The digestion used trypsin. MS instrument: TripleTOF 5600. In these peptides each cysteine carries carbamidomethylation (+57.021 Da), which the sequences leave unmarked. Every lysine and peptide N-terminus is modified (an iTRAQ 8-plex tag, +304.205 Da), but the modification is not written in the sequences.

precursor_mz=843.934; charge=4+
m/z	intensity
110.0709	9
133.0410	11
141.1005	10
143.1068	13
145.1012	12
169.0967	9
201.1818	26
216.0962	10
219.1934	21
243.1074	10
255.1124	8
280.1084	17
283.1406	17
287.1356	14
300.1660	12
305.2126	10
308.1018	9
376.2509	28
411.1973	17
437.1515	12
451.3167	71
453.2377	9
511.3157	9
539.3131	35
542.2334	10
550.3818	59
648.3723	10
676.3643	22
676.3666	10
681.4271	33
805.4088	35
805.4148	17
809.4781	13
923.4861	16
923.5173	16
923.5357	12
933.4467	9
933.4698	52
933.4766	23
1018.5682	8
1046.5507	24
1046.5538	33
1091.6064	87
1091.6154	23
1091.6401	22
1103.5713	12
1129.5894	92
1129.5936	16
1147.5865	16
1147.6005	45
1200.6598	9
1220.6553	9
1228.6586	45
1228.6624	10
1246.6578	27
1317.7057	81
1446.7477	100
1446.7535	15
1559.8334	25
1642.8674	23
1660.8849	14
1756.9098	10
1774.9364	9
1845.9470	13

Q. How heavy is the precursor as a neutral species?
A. From (m/z − 1.00728) × 4 we get 3371.707 Da.

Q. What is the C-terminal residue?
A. K, that is, lysine.

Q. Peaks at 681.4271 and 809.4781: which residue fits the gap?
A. With a residue mass of 128.0586, glutamine (Q) matches the gap of 128.0510.

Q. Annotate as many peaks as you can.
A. y1 +K (451.3167); y2 +V (550.3818); y3 +M (681.4271); y4 +Q (809.4781); y5 +N (923.5357); y7 +PA (1091.6154); y8 +E (1220.6553); b1 +A (376.2509); b2 +Y (539.3131); b3 +H (676.3666); b4 +E (805.4148); b5 +Q (933.4698); b6 +L (1046.5538); b7 +T (1147.6005); b8 +V (1246.6578); b9 +A (1317.7057); b10 +E (1446.7535); b11 +I (1559.8334); b12 +T (1660.8849); b13 +N (1774.9364); b14 +A (1845.9470); b14++ (923.4861); b7-H2O (1129.5936); b8-H2O (1228.6624); b12-H2O (1642.8674); b13-H2O (1756.9098); a2 (511.3157); a3 (648.3723); internal PA-CO (141.1005); internal PA (169.0967); internal TN (216.0962); internal NQ (243.1074); internal PAN (283.1406); internal TNA (287.1356); internal PANQ (411.1973); internal PANQM (542.2334); imm. H (110.0709); imm. C(cam) (133.0410); whole tag (305.2126)

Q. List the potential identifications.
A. AYHEQLTVAEITNACFEPANQMVK
Chance of being right: 99%

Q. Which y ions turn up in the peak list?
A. y1, y2, y3, y4, y5, y7 and y8.